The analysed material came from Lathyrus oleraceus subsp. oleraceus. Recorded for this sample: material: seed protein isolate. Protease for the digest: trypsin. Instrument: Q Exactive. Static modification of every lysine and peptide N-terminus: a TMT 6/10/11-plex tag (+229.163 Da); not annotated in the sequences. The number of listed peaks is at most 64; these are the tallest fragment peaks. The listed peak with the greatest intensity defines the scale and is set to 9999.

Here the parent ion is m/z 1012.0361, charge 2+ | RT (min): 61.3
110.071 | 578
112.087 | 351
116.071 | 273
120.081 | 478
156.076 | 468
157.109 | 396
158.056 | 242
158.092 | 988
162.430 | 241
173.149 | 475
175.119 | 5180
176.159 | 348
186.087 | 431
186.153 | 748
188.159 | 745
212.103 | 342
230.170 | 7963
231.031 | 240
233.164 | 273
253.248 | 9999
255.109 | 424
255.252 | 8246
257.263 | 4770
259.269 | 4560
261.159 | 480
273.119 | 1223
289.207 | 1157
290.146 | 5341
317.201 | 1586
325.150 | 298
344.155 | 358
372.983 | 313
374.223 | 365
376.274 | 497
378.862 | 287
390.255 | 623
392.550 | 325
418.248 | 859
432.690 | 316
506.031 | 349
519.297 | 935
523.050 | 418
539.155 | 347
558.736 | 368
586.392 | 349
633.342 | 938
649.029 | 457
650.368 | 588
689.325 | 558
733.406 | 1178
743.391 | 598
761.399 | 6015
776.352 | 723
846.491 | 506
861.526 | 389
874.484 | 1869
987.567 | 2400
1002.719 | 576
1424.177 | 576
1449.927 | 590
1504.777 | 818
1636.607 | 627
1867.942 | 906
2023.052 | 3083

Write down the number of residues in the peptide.
The peptide is 17 residues long.

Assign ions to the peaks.
  175.119 y1 +R
  290.146 y2 +D
  689.325 y6
  776.352 y7 +S
  1504.777 y14
  317.201 b1 +S
  418.248 b2 +T
  519.297 b3 +T
  633.342 b5 +GG
  761.399 b6 +Q
  874.484 b7 +I
  987.567 b8 +L
  157.109 y1-H2O
  158.092 y1-NH3
  273.119 y2-NH3
  743.391 b6-H2O
  289.207 a1
  390.255 a2
  733.406 a6
  846.491 a7
  344.155 internal-TGGQ
  112.087 R-NH3 immonium
  120.081 F immonium
  230.170 tag ion

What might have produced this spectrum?
STTGGQILFLSGQVDDR
Conf.: 99%